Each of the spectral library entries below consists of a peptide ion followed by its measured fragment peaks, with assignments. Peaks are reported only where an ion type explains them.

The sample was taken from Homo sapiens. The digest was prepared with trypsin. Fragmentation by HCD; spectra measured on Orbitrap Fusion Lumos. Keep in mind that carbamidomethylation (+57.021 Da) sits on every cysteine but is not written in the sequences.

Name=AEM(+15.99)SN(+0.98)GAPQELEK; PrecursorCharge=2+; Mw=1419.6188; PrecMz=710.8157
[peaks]
201.086/0.13 "b_2"
276.155/0.11 "y_2"
348.122/0.18 "b_3"
518.281/0.10 "y_4"
578.777/0.10 "y_11-CH4SO²⁺"
601.772/0.20 "y_11-H2O²⁺"
610.777/0.19 "y_11²⁺"
678.819/0.10 "p-CH4SO²⁺"
743.394/1.00 "y_6"
814.429/0.24 "y_7"
871.451/0.33 "y_8"
986.479/0.68 "y_9"
1055.498/0.13 "y_10-H2O"
1073.511/0.95 "y_10"
1220.545/0.13 "y_11"
Certainty: 99%